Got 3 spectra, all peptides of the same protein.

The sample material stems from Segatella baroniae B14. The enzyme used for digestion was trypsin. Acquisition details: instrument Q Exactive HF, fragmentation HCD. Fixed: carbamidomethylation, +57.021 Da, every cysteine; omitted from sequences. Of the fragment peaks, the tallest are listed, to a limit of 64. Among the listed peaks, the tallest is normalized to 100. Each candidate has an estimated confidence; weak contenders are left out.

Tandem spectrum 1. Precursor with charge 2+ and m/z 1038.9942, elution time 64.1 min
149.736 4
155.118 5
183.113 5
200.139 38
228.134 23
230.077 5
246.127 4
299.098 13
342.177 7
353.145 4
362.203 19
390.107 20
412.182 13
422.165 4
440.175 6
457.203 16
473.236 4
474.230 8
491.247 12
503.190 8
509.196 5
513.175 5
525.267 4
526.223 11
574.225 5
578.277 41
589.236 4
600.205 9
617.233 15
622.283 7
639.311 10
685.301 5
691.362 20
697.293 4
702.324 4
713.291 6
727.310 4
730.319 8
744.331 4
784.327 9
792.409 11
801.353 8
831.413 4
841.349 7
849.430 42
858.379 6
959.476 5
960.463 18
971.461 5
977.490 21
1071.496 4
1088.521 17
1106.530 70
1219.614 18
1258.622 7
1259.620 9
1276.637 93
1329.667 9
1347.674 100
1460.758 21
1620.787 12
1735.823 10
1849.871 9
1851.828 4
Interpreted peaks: 362.203 (y3), 491.247 (y4), 578.277 (y5), 691.362 (y6), 792.409 (y7), 849.430 (y8), 977.490 (y9), 1106.530 (y10), 1219.614 (y11), 1276.637 (y12), 1347.674 (y13), 1460.758 (y14), 1620.787 (y15), 1735.823 (y16), 1849.871 (y17), 228.134 (b2), 342.177 (b3), 457.203 (b4), 617.233 (b5), 730.319 (b6), 801.353 (b7), 858.379 (b8), 971.461 (b9), 473.236 (y4-H2O), 831.413 (y8-H2O), 959.476 (y9-H2O), 960.463 (y9-NH3), 1088.521 (y10-H2O), 1258.622 (y12-H2O), 1259.620 (y12-NH3), 1329.667 (y13-H2O), 440.175 (b4-NH3), 600.205 (b5-NH3), 713.291 (b6-NH3), 784.327 (b7-NH3), 841.349 (b8-NH3), 200.139 (a2), 589.236 (a5), 702.324 (a6), 230.077 (int ND), 390.107 (int NDC), 503.190 (int INDC)
Sequence: NINDCIAGIEQGTLSESQK
Confidence: 99%
Alternatives: nothing close

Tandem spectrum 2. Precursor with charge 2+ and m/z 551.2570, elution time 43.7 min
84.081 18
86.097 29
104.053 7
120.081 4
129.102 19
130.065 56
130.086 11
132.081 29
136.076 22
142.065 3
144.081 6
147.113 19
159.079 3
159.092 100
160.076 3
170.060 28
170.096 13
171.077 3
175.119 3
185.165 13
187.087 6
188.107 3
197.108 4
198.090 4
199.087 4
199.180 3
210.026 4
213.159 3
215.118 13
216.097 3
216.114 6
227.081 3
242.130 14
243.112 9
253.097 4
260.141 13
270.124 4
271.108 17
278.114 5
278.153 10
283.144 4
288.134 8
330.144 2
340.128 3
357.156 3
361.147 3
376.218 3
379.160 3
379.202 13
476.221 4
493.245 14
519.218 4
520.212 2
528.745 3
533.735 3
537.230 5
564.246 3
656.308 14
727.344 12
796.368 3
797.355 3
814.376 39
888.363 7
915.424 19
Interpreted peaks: 147.113 (y1), 278.153 (y2), 379.202 (y3), 493.245 (y4), 656.308 (y5), 727.344 (y6), 814.376 (y7), 915.424 (y8), 288.134 (b2), 129.102 (y1-H2O), 130.086 (y1-NH3), 476.221 (y4-NH3), 796.368 (y7-H2O), 797.355 (y7-NH3), 270.124 (b2-H2O), 357.156 (b3-H2O), 260.141 (a2), 216.097 (int NT), 278.114 (int YN), 379.160 (int YNT), 84.081 (Imm-K-NH3), 104.053 (Imm-M), 136.076 (Imm-Y), 159.092 (Imm-W)
Sequence: WTSAYNTMK
Confidence: 99%
Alternatives: nothing close

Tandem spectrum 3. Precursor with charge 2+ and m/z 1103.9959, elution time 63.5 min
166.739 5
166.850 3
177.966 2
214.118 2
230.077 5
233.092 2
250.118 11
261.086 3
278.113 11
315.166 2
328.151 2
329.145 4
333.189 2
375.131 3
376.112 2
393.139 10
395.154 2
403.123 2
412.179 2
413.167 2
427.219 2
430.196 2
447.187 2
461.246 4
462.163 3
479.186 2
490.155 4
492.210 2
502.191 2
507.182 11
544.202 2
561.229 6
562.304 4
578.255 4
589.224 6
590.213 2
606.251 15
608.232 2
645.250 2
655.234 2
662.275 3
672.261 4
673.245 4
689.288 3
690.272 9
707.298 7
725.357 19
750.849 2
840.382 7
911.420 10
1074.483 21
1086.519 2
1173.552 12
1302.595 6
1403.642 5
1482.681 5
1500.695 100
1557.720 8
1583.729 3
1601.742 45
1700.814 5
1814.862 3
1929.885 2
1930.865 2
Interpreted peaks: 333.189 (y3), 461.246 (y5), 725.357 (y7), 840.382 (y8), 911.420 (y9), 1074.483 (y10), 1173.552 (y11), 1302.595 (y12), 1403.642 (y13), 1500.695 (y14), 750.849 (y14++), 1601.742 (y15), 1700.814 (y16), 1814.862 (y17), 1929.885 (y18), 278.113 (b2), 393.139 (b3), 507.182 (b4), 606.251 (b5), 707.298 (b6), 1482.681 (y14-H2O), 1583.729 (y15-H2O), 261.086 (b2-NH3), 375.131 (b3-H2O), 376.112 (b3-NH3), 490.155 (b4-NH3), 589.224 (b5-NH3), 689.288 (b6-H2O), 690.272 (b6-NH3), 250.118 (a2), 479.186 (a4), 578.255 (a5), 214.118 (int NV), 230.077 (int DN), 315.166 (int NVT), 328.151 (int PTE), 329.145 (int DNV), 427.219 (int PTEV), 430.196 (int DNVT), 492.210 (int YDNV)
Sequence: NYDNVTPTEVYADYTGASAR
Confidence: 99%
Alternatives: nothing close

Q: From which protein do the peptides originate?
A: RagB/SusD domain protein (PBR_1733, D8DW12).

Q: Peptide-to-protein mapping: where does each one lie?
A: NYDNVTPTEVYADYTGASAR (19-38), NINDCIAGIEQGTLSESQK (115-133), WTSAYNTMK (240-248).

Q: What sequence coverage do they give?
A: The covered part amounts to 48 of 715 residues (7%).